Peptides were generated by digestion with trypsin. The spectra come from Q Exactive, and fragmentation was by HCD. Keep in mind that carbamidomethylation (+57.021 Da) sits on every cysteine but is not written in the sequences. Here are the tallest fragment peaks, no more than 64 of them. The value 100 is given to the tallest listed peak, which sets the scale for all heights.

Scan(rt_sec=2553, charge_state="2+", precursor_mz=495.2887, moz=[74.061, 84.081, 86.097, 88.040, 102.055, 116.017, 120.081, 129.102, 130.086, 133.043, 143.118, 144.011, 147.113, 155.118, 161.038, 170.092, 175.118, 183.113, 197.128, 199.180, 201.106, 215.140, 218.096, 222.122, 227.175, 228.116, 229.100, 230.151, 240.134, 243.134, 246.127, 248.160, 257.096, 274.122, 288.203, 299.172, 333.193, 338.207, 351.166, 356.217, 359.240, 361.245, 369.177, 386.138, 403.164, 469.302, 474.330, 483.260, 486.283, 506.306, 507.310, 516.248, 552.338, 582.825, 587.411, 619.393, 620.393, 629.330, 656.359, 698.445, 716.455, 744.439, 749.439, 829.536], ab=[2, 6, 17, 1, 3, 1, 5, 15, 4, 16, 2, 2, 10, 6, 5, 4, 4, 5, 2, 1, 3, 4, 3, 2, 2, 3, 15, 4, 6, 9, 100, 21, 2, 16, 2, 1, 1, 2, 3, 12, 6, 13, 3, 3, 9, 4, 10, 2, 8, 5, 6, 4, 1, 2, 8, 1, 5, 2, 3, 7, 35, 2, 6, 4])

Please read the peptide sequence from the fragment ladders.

Precursor m/z 495.2887, charge 2+, neutral mass 988.563 Da.

From a start of water plus a proton (19.018), the y ions read from the C-terminal end:
y1 147.113: +128.095 = K
y2 248.160: +101.047 = T
y3 361.245: +113.085 = L/I
y4 474.330: +113.085 = L/I
y5 587.411: +113.081 = L/I
y6 716.455: +129.044 = E
y7 829.536: +113.081 = L/I
Final y -> MH+: 160.03 = C(+57.02)

Here is the b series, read from the N-terminus and starting from a proton (1.007):
b2 274.122: +273.115 = a gap consistent with C(+57.02) + L/I, or S + W
b3 403.164: +129.042 = E
b4 516.248: +113.084 = L/I
b5 629.330: +113.082 = L/I
From the last b ion up to MH+ less water: 342.23 = a gap of unknown composition

The peptide matched here is CIEILLTK; its mass is calculated as 988.563 Da. These steps cannot tell L from I.

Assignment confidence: very likely, 95%
Peak labels:
147.113: y1+
248.160: y2+
361.245: y3+
474.330: y4+
587.411: y5+
716.455: y6+
829.536: y7+
274.122: b2+
403.164: b3+
516.248: b4+
629.330: b5+
129.102: y1-H2O+
130.086: y1-NH3+
230.151: y2-H2O+
698.445: y6-H2O+
133.043: a1+
246.127: a2+
486.283: parent-H2O++
197.128: int LT-H2O
199.180: int IL-CO
215.140: int LT
227.175: int IL
243.134: int IE
338.207: int IEI-H2O
356.217: int IEI
469.302: int IEIL
74.061: immonium T
84.081: immonium K-NH3
86.097: immonium L/I
102.055: immonium E